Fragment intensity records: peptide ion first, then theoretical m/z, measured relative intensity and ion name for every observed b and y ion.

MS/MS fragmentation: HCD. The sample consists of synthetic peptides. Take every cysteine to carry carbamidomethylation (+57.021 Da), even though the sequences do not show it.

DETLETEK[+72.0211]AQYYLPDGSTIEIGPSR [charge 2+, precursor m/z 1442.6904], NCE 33
175.119 42 y1+
245.077 80 b2+
346.124 127 b3+
359.204 70 y3+
416.225 412 y4+
459.209 34 b4+
529.309 238 y5+
588.251 69 b5+
658.352 141 y6+
689.299 49 b6+
771.436 53 y7+
818.341 44 b7+
872.484 46 y8+
959.516 30 y9+
1016.537 357 y10+
1018.458 51 b8+
1089.495 41 b9+
1131.564 22 y11+
1217.553 20 b10+
1228.617 999 y12+
1341.701 250 y13+
1380.617 32 b11+
1504.764 204 y14+
1667.828 113 y15+
1866.923 44 y17+

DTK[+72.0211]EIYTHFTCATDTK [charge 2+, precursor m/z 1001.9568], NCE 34
147.113 425 y1+
217.082 78 b2+
248.160 953 y2+
363.187 159 y3+
417.198 722 b3+
464.235 176 y4+
535.272 130 y5+
546.241 999 b4+
659.325 199 b5+
822.388 89 b6+
1060.495 99 b8+
1207.563 150 b9+
1308.611 115 b10+

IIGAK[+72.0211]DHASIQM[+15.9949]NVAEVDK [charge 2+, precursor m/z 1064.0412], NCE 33
147.113 424 y1+
227.175 301 b2+
262.140 999 y2+
284.197 252 b3+
355.234 104 b4+
361.208 789 y3+
490.251 561 y4+
561.288 851 y5+
603.828 123 b11++
660.356 182 y6+
670.377 160 b6+
677.345 149 b12++
729.356 68 y13++
734.367 231 b13++
774.399 241 y7+
783.901 145 b14++
807.436 500 b7+
819.419 109 b15++
878.473 594 b8+
921.435 73 y8+
950.957 186 y17++
965.505 464 b9+
1049.493 192 y9+
1078.589 386 b10+
1162.577 83 y10+
1206.648 483 b11+
1249.609 279 y11+
1320.646 202 y12+
1353.683 102 b12+
1457.705 93 y13+
1467.726 102 b13+
1566.794 155 b14+
1572.732 82 y14+
1637.832 110 b15+

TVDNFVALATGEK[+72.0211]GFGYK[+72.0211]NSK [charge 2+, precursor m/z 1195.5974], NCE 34
147.113 200 y1+
201.123 315 b2+
234.145 180 y2+
348.188 322 y3+
548.304 555 y4+
577.262 570 b5+
676.330 202 b6+
711.367 373 y5+
747.367 224 b7+
768.389 691 y6+
915.457 343 y7+
972.479 999 y8+
1172.595 441 y9+
1358.659 680 y11+
1459.706 740 y12+
1530.743 550 y13+
1643.828 220 y14+
1714.865 561 y15+

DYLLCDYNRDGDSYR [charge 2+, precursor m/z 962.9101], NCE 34
175.119 482 y1+
279.098 583 b2+
338.182 74 y2+
392.182 348 b3+
425.214 999 y3+
505.266 42 b4+
573.252 748 y9++
597.263 498 y5+
630.766 75 y10++
712.290 104 y6+
767.323 67 y12++
823.865 55 y13++
905.397 702 y14++
943.387 36 b7+
1213.531 90 b9+
1328.558 278 b10+
1385.579 114 b11+
1420.555 27 y11+
1500.606 476 b12+
1750.701 46 b14+

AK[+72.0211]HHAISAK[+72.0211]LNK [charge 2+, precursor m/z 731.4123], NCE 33
147.113 296 y1+
261.156 671 y2+
272.160 250 b2+
374.240 253 y3+
409.219 702 b3+
527.306 366 y9++
544.796 420 b9++
546.278 377 b4+
574.356 167 y4+
595.836 633 y10++
601.338 93 b10++
617.315 419 b5+
645.393 73 y5+
658.359 67 b11++
695.894 78 y11++
730.399 313 b6+
732.425 999 y6+
817.432 160 b7+
845.509 307 y7+
888.469 157 b8+
916.546 676 y8+
1053.605 794 y9+
1088.585 515 b9+
1190.664 205 y10+
1201.669 203 b10+
1315.712 100 b11+

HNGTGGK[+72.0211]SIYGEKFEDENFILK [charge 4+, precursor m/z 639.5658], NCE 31
147.113 361 y1+
187.144 128 y3++
242.117 42 b7+++
252.109 228 b2+
260.197 220 y2+
309.131 74 b3+
362.672 229 b7++
363.177 147 b10+++
373.281 120 y3+
406.188 273 b8++
410.178 46 b4+
425.198 21 b12+++
439.735 204 y7++
467.200 70 b5+
471.242 48 y11+++
504.256 25 y8++
520.349 50 y4+
524.221 213 b6+
544.603 50 y13+++
634.392 47 y5+
637.294 19 b12++
641.838 243 y10++
706.359 12 y11++
724.337 521 b7+
734.870 439 y12++
763.435 135 y6+
811.369 449 b8+
816.401 999 y13++
872.943 99 y14++
878.462 244 y7+
916.459 532 y15++
924.453 75 b9+
1007.504 227 y8+
1016.517 11 y16++
1018.453 11 b18++
1087.517 10 b10+
1144.538 9 b11+
1154.573 221 y9+
1282.668 74 y10+
1631.795 13 y13+

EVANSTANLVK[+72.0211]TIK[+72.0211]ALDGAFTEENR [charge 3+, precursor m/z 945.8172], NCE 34
175.119 167 y1+
229.118 151 b2+
289.162 210 y2+
300.155 69 b3+
414.198 43 b4+
418.204 158 y3+
501.230 21 b5+
547.247 157 y4+
600.317 14 b11++
602.278 24 b6+
648.295 290 y5+
673.315 35 b7+
787.358 68 b8+
795.363 361 y6+
866.400 188 y7+
900.442 179 b9+
923.422 999 y8+
999.511 109 b10+
1038.449 701 y9+
1151.533 516 y10+
1199.627 46 b11+
1222.570 511 y11+
1300.674 21 b12+
1413.758 19 b13+
1422.686 407 y12+
1535.770 78 y13+
1636.818 80 y14+
1836.934 30 y15+

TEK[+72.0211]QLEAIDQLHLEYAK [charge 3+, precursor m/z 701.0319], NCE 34
147.113 999 y1+
218.150 433 y2+
231.098 446 b2+
381.213 199 y3+
431.214 236 b3+
510.256 240 y4+
623.340 225 y5+
760.399 549 y6+
771.912 143 y13++
873.483 212 y7+
1001.541 146 y8+
1116.568 531 y9+
1229.652 213 y10+
1300.690 225 y11+
1429.732 113 y12+
1542.816 99 y13+

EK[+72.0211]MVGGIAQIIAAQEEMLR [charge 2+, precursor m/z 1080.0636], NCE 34
175.119 197 y1+
288.203 63 y2+
330.166 897 b2+
419.243 157 y3+
461.206 545 b3+
548.286 140 y4+
560.275 69 b4+
617.296 21 b5+
651.348 7 y11++
674.318 71 b6+
677.329 113 y5+
787.402 60 b7+
805.387 194 y6+
858.439 42 b8+
876.424 348 y7+
947.461 718 y8+
986.498 32 b9+
1060.546 762 y9+
1099.582 19 b10+
1173.630 473 y10+
1301.688 450 y11+
1354.740 21 b13+
1372.725 999 y12+
1485.809 152 y13+
1542.831 275 y14+
1599.852 866 y15+
1698.921 286 y16+
1829.961 126 y17+

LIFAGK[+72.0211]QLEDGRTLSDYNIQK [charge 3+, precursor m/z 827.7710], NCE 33
147.113 197 y1+
227.175 999 b2+
275.171 445 y2+
374.244 252 b3+
388.255 167 y3+
445.281 47 b4+
502.298 144 y4+
502.302 144 b5+
619.330 22 y10++
647.841 243 y11++
665.362 369 y5+
702.419 26 b6+
705.355 85 y12++
769.876 209 y13++
780.389 46 y6+
826.418 328 y14++
867.421 121 y7+
890.447 357 y15++
980.505 39 y8+
990.505 137 y16++
990.507 137 b17++
1019.016 794 y17++
1054.535 565 y18++
1081.552 52 y9+
1128.069 825 y19++
1184.611 44 y20++
1294.675 212 y11+
1409.702 82 y12+
1538.745 99 y13+
1651.829 78 y14+
1779.887 32 y15+